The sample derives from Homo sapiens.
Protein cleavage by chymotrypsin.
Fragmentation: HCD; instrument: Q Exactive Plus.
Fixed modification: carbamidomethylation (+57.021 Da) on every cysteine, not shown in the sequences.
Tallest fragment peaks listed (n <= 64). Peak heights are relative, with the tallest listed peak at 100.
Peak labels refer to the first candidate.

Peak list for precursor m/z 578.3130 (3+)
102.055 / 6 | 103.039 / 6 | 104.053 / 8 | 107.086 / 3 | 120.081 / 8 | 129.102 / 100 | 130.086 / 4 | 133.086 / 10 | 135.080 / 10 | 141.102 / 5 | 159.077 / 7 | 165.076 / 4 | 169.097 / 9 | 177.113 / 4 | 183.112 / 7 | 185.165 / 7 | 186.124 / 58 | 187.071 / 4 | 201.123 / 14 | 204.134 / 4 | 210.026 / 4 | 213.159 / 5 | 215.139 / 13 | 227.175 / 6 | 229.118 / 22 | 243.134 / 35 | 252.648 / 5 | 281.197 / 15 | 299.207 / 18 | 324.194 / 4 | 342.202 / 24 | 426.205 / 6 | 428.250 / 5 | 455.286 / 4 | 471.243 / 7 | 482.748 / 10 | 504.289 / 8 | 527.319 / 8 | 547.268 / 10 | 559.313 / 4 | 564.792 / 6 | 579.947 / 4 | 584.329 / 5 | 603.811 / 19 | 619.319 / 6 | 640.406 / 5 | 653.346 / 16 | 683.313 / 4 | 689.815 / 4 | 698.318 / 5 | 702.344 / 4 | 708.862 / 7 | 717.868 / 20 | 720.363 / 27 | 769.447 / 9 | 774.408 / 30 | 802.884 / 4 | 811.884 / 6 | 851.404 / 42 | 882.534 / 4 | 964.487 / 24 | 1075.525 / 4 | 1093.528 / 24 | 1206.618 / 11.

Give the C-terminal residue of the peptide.
Residue: lysine (K).

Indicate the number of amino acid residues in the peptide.
Number of residues: 16.

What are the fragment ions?
* 129.102 = y1-H2O
* 186.124 = b2
* 851.404 = y8
* 243.134 = int(IE)
* 774.408 = y14++
* 720.363 = y7
* 1093.528 = y10
* 964.487 = y9
* 342.202 = int(IEV)
* 229.118 = int(EV)
* 717.868 = y13++
* 603.811 = y11++
* 299.207 = b3
* 653.346 = y12++
* 281.197 = b3-H2O
* 201.123 = int(EV-CO)
* 215.139 = int(IE-CO)
* 1206.618 = y11
* 482.748 = y9++
* 547.268 = y10++
* 769.447 = b7
* 169.097 = b2-NH3
* 504.289 = y5
* 104.053 = immonium M
* 527.319 = b5
* 708.862 = y13-H2O++
* 185.165 = int(VI-CO)
* 471.243 = int(EVIE)
* 426.205 = y8++
* 619.319 = y6
* 102.055 = immonium E
* 141.102 = b3-H2O++
* 213.159 = int(VI)
* 428.250 = b4
* 640.406 = b6
* 252.648 = y5++
* 1075.525 = y10-H2O
* 455.286 = int(IEVI)
* 882.534 = b8
* 324.194 = int(IEV-H2O)
* 130.086 = y1-NH3
* 204.134 = y2

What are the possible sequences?
GKIEVIEIMTDRGSGK (prob. 99%)

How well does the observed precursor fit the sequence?
With a calculated m/z of 578.3136, the error comes to -1.0 ppm.

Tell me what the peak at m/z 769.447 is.
The peak at m/z 769.447 is the ion b7, which here means the first 7 residues (GKIEVIE), charge 1+.